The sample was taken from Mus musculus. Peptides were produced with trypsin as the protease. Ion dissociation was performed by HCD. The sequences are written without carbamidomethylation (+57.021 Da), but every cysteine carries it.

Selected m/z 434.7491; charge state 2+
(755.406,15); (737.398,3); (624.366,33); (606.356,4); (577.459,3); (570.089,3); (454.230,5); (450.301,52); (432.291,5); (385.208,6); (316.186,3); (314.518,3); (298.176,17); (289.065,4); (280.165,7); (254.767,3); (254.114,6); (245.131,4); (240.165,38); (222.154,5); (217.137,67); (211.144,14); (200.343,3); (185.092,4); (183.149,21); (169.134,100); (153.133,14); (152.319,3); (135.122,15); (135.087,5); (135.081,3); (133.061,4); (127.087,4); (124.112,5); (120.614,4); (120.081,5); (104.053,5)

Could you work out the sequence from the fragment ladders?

The precursor at m/z 434.7491 with charge 2+ has a neutral mass of 867.484 Da.

y ladder, read from the C-terminal end, beginning with water plus a proton (19.018):
y1 153.133: +134.115 = K(+6.02)
y2 240.165: +87.032 = S
y4 450.301: +210.136 = a mass that would fit L/I + P
y6 624.366: +174.065 = possibly S + S
y7 755.406: +131.040 = M
MH+ exceeds the last y ion by 113.08, corresponding to L/I

Combined: LM(174.065 Da)(210.136 Da)SK(+6.02). These steps give only the mass of each gap. Read L as L or I.

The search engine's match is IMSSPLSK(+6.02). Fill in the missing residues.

174.065 Da is SS, whose residues add up to 174.064.
210.136 Da is PL, whose residues add up to 210.137.
The whole peptide comes to 867.483 Da, against 867.484 measured.

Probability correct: 99%
Assigned peaks:
217.137,a(2)
450.301,y(4)
240.165,y(2)
624.366,y(6)
183.149,internal-PL-CO
298.176,internal-SPL
135.122,y(1)-H2O
755.406,y(7)
153.133,y(1)
211.144,internal-PL
280.165,internal-SPL-H2O
385.208,internal-SSPL
222.154,y(2)-H2O
432.291,y(4)-H2O
104.053,imm M
606.356,y(6)-H2O
185.092,internal-SP
245.131,b(2)
737.398,y(7)-H2O